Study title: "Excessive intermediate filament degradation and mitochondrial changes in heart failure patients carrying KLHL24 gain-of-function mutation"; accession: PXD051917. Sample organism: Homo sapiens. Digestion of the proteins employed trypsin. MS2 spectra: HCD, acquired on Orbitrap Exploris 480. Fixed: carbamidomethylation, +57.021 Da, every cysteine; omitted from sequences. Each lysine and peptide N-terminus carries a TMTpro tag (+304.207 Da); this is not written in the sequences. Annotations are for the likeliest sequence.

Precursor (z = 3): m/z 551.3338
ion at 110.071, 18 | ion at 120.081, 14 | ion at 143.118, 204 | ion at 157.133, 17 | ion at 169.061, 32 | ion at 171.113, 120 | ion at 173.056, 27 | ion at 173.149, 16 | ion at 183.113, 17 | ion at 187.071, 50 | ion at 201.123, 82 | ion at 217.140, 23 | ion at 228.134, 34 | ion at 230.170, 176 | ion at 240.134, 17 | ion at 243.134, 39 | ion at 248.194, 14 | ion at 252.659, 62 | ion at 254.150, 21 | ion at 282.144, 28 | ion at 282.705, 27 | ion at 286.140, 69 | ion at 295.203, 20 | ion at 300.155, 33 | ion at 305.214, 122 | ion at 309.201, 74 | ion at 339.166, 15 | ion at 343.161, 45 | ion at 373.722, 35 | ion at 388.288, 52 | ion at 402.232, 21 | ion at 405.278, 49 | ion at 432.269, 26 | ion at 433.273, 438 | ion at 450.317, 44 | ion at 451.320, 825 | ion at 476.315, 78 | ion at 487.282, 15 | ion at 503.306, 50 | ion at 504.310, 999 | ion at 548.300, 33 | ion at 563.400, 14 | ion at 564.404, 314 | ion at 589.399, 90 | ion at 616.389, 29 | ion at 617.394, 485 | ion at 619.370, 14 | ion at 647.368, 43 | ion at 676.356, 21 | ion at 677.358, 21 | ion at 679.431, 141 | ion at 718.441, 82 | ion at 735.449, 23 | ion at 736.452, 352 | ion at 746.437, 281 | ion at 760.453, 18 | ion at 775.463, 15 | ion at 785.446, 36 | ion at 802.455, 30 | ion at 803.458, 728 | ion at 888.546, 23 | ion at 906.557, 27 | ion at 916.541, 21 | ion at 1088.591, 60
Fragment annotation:
| m/z | ion |
|---|---|
| 143.118 | int(GL-CO) |
| 169.061 | int(EG-H2O) |
| 171.113 | int(GL) |
| 173.056 | int(GD) |
| 187.071 | int(EG) |
| 228.134 | int(GLG) |
| 243.134 | int(LE) |
| 282.144 | int(LEG-H2O) |
| 282.705 | y2++ |
| 286.140 | int(LGD) |
| 300.155 | int(LEG) |
| 305.214 | tag ion |
| 343.161 | int(GLGD) |
| 405.278 | a1 |
| 433.273 | b1 |
| 451.320 | y1 |
| 476.315 | a2 |
| 487.282 | b2-NH3 |
| 504.310 | b2 |
| 564.404 | y2 |
| 589.399 | a3 |
| 617.394 | b3 |
| 679.431 | y3 |
| 718.441 | y4-H2O |
| 736.452 | y4 |
| 746.437 | b4 |
| 775.463 | a5 |
| 785.446 | b5-H2O |
| 803.458 | b5 |
| 888.546 | y6-H2O |
| 906.557 | y6 |
| 916.541 | b6 |
| 1088.591 | b8 |
What it could be:
- QALEGLGDLK (prob. 99%)
Modified residues: only the fixed ones
Molecular formula: C61[13C]14H128N14[15N]4O22
Mass error: -0.4 ppm
Cleavages seen: 9 of 9
Neutral mass: 1650.980 Da
Residues whose order the peaks leave open: none